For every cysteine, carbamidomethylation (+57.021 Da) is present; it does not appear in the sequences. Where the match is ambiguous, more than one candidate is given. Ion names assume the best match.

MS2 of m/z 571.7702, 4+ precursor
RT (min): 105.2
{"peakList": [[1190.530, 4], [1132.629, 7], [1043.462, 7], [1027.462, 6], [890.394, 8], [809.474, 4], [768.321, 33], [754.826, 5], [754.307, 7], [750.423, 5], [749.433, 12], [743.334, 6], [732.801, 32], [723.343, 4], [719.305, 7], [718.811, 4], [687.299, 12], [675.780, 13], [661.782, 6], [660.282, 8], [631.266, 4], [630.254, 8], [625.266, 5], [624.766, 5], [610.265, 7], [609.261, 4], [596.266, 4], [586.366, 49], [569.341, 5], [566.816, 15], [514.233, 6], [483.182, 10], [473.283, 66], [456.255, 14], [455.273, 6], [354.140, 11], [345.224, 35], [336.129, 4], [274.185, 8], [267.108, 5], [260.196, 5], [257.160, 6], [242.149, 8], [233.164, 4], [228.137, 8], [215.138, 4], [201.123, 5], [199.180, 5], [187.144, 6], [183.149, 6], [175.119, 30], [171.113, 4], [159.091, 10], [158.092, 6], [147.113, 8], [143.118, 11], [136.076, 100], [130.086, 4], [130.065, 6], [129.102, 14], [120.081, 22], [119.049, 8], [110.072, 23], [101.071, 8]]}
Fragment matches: immonium Q = 101.071; immonium H = 110.072; immonium F = 120.081; immonium Y = 136.076; AV-CO internal = 143.118; y1-NH3 = 158.092; AV internal = 171.113; y1 = 175.119; LQ internal = 242.149; y2-NH3 = 257.160; EH internal = 267.108; y2 = 274.185; b3-H2O = 336.129; y3 = 345.224; b3 = 354.140; y4-H2O = 455.273; y4-NH3 = 456.255; y4 = 473.283; b4 = 483.182; b8 2+ = 514.233; y5-NH3 = 569.341; y5 = 586.366; b5 = 630.254; b10 2+ = 675.780; b11 2+ = 732.801; b6 = 743.334; y6 = 749.433; b12 2+ = 768.321; b7 = 890.394; b8 = 1027.462; b9 = 1190.530
Assignment: SEHEFLFHYCNAYLQAVR (confidence 99%)
Modified residues: only the fixed ones | Monoisotopic mass: 2283.0531 Da | Precursor error: -0.6 ppm | Explained intensity: 72% | Bond coverage: 15 of 17

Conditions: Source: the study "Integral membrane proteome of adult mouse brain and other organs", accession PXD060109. The sample derives from Mus musculus. The sample was digested using trypsin.